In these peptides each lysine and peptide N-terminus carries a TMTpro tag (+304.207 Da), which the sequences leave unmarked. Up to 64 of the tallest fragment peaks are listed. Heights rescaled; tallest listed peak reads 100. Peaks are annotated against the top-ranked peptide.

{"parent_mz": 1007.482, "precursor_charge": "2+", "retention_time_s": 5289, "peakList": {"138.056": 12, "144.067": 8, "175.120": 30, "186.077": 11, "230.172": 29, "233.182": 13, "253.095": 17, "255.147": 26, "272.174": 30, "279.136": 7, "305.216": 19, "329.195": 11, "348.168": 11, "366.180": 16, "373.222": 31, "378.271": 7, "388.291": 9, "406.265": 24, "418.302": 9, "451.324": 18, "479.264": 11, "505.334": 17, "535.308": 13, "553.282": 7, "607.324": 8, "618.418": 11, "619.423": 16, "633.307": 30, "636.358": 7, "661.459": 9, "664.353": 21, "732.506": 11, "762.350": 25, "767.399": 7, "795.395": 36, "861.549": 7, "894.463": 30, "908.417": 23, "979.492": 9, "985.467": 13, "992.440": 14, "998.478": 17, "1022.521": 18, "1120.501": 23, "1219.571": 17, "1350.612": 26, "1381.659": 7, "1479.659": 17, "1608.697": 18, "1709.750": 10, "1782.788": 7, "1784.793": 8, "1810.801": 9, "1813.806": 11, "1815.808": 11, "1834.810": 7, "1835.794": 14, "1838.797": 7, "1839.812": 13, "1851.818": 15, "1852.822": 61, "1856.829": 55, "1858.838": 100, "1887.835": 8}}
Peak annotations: 175.120 [y1]; 255.147 [y2-17]; 272.174 [y2]; 305.216 [cleaved tag]; 373.222 [y3]; 378.271 [a1]; 406.265 [b1]; 535.308 [b2]; 633.307 [y5]; 636.358 [a3]; 664.353 [b3]; 762.350 [y6]; 767.399 [a4]; 795.395 [b4]; 894.463 [b5]; 992.440 [y8]; 998.478 [precursor-18^2]; 1022.521 [b6]; 1120.501 [y9]; 1219.571 [y10]; 1350.612 [y11]; 1381.659 [b9]; 1479.659 [y12]; 1608.697 [y13]
Putative peptide: TEEMVQTEEMETPR
P(correct): 99%
Chemical formula: C76[13C]7H137N19[15N]2O32S2

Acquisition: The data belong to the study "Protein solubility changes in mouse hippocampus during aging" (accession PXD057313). Taxon: Mus musculus. Recorded for this sample: run type: fraction series; material: hippocampus; fraction: 7. Proteins were proteolysed with trypsin. These are HCD spectra acquired on Orbitrap Exploris 480.